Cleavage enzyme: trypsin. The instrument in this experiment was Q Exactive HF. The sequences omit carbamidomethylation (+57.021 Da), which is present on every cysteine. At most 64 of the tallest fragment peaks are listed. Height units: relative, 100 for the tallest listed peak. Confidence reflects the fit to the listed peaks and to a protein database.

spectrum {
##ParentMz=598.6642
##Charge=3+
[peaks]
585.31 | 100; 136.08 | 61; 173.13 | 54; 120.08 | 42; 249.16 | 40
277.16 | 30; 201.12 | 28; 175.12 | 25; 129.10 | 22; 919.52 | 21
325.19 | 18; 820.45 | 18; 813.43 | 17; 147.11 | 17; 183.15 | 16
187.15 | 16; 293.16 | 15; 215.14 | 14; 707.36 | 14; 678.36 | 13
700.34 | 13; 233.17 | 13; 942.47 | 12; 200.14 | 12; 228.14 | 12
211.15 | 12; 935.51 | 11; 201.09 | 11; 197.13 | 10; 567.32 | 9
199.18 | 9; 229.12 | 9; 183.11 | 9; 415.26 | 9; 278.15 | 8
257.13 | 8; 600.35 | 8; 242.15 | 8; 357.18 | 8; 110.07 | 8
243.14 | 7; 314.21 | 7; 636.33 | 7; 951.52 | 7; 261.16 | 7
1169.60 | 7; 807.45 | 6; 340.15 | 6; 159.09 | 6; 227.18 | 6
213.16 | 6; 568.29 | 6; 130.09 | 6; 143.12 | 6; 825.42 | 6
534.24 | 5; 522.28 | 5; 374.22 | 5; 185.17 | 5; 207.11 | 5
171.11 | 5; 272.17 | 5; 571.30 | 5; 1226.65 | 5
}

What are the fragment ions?
175.12 y1+
374.22 y3+
585.31 y5+
293.16 y5++
700.34 y6+
813.43 y7+
942.47 y8+
1169.60 y10+
201.12 b2+
314.21 b3+
415.26 b4+
568.29 y5-NH3+
183.11 b2-H2O+
173.13 a2+
325.19 int(PLN)
357.18 int(NLE)
567.32 int(PLNLE)

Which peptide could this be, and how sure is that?
SLLTPLNLEIDPNAQR 99%

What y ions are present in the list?
y1, y3, y5, y6, y7, y8 and y10.

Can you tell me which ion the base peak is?
For m/z 585.31, the assignment is y5+: the last 5 residues (PNAQR), charge 1+.

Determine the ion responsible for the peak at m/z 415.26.
That peak, m/z 415.26, is b4+: the first 4 residues (SLLT), charge 1+.